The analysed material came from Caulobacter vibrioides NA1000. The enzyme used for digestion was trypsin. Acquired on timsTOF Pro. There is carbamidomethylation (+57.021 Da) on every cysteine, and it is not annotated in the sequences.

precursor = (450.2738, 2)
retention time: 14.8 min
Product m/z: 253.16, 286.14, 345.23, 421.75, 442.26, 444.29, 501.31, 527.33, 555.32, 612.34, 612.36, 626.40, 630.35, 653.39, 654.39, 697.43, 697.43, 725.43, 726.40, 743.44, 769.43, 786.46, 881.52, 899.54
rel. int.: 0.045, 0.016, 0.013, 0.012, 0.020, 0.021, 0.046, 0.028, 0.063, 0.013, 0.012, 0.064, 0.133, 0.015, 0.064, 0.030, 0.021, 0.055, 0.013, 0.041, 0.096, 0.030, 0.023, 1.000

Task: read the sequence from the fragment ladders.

Precursor m/z 450.2738, charge 2+, neutral mass 898.533 Da.

Reading from the C-terminal end, the y series starts at water plus a proton (19.018):
y 345.23: +326.21 = a stretch that the mass alone does not identify
y 444.29: +99.06 = V
y 501.31: +57.02 = G
y 630.35: +129.04 = E
y 786.46: +156.11 = R
MH+ exceeds the last y ion by 113.08, corresponding to L/I

b ions read from the N-terminal end; the starting point is a proton (1.007):
b 555.32: +554.31 = a stretch that the mass alone does not identify
b 654.39: +99.07 = V
b 725.43: +71.04 = A
MH+ less water exceeds the last b ion by 156.10, corresponding to R

The peptide matched here is IREGVVAR; its mass is calculated as 898.535 Da. The mass differences alone cannot distinguish L from I.

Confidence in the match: 0.99
What each peak is: 345.23 y3, 444.29 y4, 501.31 y5, 630.35 y6, 786.46 y7, 555.32 b5, 654.39 b6, 725.43 b7, 612.34 y6-H2O, 769.43 y7-NH3, 253.16 b2-NH3, 626.40 a6, 697.43 a7, 899.54 prec, 286.14 EGV internal